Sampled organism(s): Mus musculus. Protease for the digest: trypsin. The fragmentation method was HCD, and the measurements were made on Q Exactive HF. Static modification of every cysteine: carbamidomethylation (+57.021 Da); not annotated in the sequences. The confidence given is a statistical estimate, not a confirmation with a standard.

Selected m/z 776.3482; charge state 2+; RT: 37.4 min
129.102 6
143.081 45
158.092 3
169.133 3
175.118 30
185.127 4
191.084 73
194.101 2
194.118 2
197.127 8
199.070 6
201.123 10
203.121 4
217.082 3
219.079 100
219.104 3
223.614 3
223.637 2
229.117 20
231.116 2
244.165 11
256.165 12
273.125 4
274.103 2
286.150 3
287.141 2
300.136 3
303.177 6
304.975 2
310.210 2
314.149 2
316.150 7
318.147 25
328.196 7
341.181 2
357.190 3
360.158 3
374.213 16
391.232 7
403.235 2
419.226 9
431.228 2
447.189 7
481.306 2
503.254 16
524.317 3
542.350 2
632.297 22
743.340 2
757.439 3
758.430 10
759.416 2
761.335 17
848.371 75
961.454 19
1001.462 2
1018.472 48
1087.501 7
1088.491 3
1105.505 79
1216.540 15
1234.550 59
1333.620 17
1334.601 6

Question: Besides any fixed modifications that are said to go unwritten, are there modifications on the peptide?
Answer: No reportable modification.

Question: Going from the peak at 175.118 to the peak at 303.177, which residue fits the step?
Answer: Gap 128.059: glutamine (Q), residue mass 128.059.

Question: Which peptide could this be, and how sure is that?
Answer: SMVESGLSEEEAQR
Match confidence: confident, 99%

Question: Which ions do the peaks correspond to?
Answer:
175.118 y1
303.177 y2
374.213 y3
503.254 y4
632.297 y5
761.335 y6
848.371 y7
961.454 y8
1018.472 y9
1105.505 y10
1234.550 y11
1333.620 y12
219.079 b2
318.147 b3
447.189 b4
158.092 y1-NH3
286.150 y2-NH3
357.190 y3-NH3
1087.501 y10-H2O
1088.491 y10-NH3
1216.540 y11-H2O
300.136 b3-H2O
191.084 a2
199.070 internal ES-H2O
201.123 internal LS
203.121 internal MV-CO
217.082 internal ES
229.117 internal VE
231.116 internal MV
274.103 internal ESG
316.150 internal VES
360.158 internal MVE

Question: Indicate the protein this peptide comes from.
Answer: NAD-dependent malic enzyme, mitochondrial (Me2, Q99KE1), residues 326 to 339.

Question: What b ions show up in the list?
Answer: b2, b3 and b4.